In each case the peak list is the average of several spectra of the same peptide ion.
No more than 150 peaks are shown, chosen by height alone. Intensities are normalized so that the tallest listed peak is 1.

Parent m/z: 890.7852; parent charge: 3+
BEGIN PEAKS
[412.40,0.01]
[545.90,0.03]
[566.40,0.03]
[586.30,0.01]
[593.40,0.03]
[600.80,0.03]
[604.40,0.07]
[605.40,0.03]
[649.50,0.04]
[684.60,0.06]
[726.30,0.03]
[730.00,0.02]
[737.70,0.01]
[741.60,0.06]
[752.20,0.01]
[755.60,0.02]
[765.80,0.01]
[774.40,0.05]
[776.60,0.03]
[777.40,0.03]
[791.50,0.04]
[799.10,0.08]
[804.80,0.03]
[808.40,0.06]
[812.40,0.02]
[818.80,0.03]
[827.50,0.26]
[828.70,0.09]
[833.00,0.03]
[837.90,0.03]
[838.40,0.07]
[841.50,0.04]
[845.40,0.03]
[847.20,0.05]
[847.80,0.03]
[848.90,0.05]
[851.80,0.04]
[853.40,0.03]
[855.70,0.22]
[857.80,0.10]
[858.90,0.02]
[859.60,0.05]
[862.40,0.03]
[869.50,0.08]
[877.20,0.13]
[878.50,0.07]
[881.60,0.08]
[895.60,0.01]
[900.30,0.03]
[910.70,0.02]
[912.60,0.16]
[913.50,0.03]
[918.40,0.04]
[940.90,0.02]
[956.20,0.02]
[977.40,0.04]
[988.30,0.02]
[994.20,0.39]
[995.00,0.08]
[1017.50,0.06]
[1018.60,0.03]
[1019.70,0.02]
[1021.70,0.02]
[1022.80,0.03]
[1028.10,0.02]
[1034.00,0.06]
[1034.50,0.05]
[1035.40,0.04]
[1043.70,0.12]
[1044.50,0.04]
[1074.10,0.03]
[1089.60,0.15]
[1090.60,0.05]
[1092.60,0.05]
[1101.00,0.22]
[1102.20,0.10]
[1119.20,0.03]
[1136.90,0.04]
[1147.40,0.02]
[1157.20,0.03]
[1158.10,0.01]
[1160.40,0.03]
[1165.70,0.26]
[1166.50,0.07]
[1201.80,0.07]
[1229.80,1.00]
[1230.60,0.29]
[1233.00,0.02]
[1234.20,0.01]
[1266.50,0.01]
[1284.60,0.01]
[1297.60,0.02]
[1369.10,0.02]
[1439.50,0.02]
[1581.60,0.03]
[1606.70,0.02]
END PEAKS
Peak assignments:
604.40 → y(6)
605.40 → y(6) M+1
649.50 → y(13)(2+)
741.60 → y(15)(2+)
774.40 → y(8)
791.50 → b(16)(2+)
799.10 → y(16)(2+)
827.50 → y(17)(2+) or y(9)-18
845.40 → y(9)
857.80 → y(26)(3+)
877.20 → y(18)(2+)
912.60 → y(19)(2+)
918.40 → b(9)
994.20 → y(20)(2+)
1017.50 → b(10)
1018.60 → b(10) M+1
1043.70 → y(21)(2+)
1089.60 → y(11)
1090.60 → y(11) M+1
1101.00 → y(22)(2+)
1165.70 → y(23)(2+)
1229.80 → y(25)(2+)
1297.60 → y(13)
Possible sequences:
#1 VLGAEDVYAVGDIAHAPFAGLPSSGEK (confidence 0.99)
PTMs: none | Bond coverage: 16 of 26 | Organism: Schizosaccharomyces pombe | Order not shown by the fragments: G3-A4, I13-A14, H15-A16, P17-F18, G20-L21, P22-K27

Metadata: Species: Schizosaccharomyces pombe. Fragmented by CID. Fragment masses are of low resolution, good to about 0.5 m/z.